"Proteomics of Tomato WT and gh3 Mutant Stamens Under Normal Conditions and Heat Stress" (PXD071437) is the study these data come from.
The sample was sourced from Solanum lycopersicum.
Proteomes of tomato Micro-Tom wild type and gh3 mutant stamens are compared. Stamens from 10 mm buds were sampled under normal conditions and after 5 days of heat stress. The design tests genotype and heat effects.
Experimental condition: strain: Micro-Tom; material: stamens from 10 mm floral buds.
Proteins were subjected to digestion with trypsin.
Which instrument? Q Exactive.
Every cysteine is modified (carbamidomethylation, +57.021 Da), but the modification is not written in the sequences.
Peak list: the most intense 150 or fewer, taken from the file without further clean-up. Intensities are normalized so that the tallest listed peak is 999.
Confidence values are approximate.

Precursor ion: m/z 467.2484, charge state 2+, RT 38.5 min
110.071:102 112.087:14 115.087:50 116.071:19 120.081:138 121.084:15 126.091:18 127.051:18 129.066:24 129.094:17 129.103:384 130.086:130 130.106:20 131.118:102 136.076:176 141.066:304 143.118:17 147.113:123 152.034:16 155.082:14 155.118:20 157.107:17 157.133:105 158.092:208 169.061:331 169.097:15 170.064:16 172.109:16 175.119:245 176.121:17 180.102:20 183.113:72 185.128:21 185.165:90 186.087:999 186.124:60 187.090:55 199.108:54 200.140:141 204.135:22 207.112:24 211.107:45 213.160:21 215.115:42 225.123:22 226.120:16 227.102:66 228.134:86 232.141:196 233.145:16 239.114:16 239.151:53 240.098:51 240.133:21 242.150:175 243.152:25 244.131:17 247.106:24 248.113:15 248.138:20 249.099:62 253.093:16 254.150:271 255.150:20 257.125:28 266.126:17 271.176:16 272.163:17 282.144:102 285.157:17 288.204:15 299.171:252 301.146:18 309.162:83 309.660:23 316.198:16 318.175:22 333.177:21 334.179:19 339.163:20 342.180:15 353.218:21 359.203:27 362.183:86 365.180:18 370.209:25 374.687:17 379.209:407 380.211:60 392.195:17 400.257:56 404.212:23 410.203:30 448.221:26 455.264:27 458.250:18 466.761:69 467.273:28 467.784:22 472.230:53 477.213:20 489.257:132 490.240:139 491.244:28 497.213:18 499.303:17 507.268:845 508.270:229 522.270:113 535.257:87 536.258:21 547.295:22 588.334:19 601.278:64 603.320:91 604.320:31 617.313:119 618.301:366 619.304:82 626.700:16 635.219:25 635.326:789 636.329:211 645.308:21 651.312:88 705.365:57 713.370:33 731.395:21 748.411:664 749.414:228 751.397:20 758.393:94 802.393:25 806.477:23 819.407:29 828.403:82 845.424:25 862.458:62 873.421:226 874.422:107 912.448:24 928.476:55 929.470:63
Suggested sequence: ANLQQFGR
Certainty: near certain
Alternatives: n/a
Modifications: none
Chemical formula: C40H64N14O12
Theoretical neutral mass: 932.4828 Da
Mass error: -0.6 ppm
Share of listed intensity explained: 59%
Cleavages seen: 7 of 7
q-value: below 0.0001
Source protein: aldehyde dehydrogenase (NAD(+)) (A0A3Q7GM08)
Residues: 94-101
Species: Solanum lycopersicum
Neutral mass: 932.482 Da
Peak annotations: y1 +R at 175.119 | y2 +G at 232.141 | y3 +F at 379.209 | y4 +Q at 507.268 | y5 +Q at 635.326 | y6 +L at 748.411 | y7 +N at 862.458 | b2 +AN at 186.087 | b3 +L at 299.171 | y1-H2O at 157.107 | y2-NH3 at 215.115 | y3-NH3 at 362.183 | y4-H2O at 489.257 | y4-NH3 at 490.240 | y5-NH3 at 618.301 | y7-NH3 at 845.424 | b2-NH3 at 169.061 | b3-NH3 at 282.144 | b4-NH3 at 410.203 | a2 at 158.092 | a3 at 271.176 | internal-NL-CO at 200.140 | internal-NL at 228.134 | internal-LQ at 242.150 | internal-QQ at 257.125 | internal-LQQ at 370.209 | immonium R-NH3 at 112.087 | immonium F at 120.081 | immonium F 13C at 121.084 | b2-NH3 13C at 170.064 | y1 13C at 176.121 | b2 13C at 187.090 | y2 13C at 233.145 | internal-LQ 13C at 243.152 | y3 13C at 380.211 | y4-NH3 13C at 491.244 | y4 13C at 508.270 | y5-NH3 13C at 619.304 | y5 13C at 636.329 | y6 13C at 749.414